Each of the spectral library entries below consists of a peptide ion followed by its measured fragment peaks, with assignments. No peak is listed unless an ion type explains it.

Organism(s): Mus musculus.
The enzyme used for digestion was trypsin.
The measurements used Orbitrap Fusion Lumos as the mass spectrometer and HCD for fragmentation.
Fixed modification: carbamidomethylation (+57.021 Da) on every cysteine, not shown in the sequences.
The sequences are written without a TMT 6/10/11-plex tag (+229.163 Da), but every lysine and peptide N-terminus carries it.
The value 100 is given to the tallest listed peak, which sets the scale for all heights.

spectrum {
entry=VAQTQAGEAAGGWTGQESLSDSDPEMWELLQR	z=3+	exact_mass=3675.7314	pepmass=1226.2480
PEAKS
	159.092 [12.7] = Imm-W
	175.119 [17.1] = y1
	227.103 [7.2] = internal PE
	230.170 [15.4] = intact tag
	258.109 [8.2] = internal QE
	303.177 [11.7] = y2
	329.239 [7.3] = b1
	416.261 [10.7] = y3
	528.334 [15.2] = b3
	529.345 [19.0] = y4
	601.386 [6.0] = a4
	629.381 [10.0] = b4
	658.388 [11.3] = y5
	673.268 [5.4] = internal PEMWE
	729.445 [8.1] = a5
	757.442 [18.6] = b5
	828.478 [18.1] = b6
	844.466 [19.8] = y6
	885.499 [11.9] = b7
	975.510 [12.5] = y7
	986.545 [6.7] = a8
	1014.542 [29.1] = b8
	1085.578 [30.4] = b9
	1104.550 [5.5] = y8
	1156.614 [15.0] = b10
	1201.603 [100.0] = y9
	1213.634 [9.6] = b11
	1270.656 [25.5] = b12
	1316.631 [6.0] = y10
	1403.665 [16.7] = y11
	1428.739 [9.0] = a13
	1456.729 [8.1] = b13
	1518.692 [7.5] = y12
	1605.725 [13.1] = y13
	1805.824 [6.6] = y15
}
Posterior probability: 99%